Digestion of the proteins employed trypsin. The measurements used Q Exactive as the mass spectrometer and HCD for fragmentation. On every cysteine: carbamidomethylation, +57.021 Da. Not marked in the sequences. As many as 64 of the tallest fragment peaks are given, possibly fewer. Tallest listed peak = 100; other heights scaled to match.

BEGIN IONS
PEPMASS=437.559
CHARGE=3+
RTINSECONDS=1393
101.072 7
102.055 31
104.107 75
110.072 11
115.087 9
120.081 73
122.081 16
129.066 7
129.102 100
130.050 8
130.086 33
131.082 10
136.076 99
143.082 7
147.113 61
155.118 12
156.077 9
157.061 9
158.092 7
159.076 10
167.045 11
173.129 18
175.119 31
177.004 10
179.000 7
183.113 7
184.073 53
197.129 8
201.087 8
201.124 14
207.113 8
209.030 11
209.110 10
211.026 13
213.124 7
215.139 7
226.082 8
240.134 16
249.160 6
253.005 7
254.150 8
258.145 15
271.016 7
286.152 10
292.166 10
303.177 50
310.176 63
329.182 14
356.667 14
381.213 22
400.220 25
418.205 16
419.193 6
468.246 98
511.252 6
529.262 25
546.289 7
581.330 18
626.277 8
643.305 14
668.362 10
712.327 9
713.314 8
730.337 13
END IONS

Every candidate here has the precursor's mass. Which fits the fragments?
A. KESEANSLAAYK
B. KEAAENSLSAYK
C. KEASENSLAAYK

Final answer: B, KEAAENSLSAYK.

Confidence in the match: firm
Peak assignments: 102.06 immonium E; 115.09 internal AA-28; 129.10 y1-18; 130.09 y1-17; 131.08 internal SA-28; 136.08 immonium Y; 143.08 internal AA; 147.11 y1; 159.08 internal SA; 173.13 internal SL-28; 183.11 internal SL-18; 201.09 internal EA; 201.12 internal SL; 240.13 b2-18; 258.15 b2; 292.17 y2-18; 310.18 y2; 329.18 b3; 356.67 b7-18^2; 381.21 y3; 400.22 b4; 468.25 y4; 511.25 b5-18; 529.26 b5; 581.33 y5; 626.28 b6-17; 643.31 b6; 668.36 y6; 712.33 b7-18; 713.31 b7-17; 730.34 b7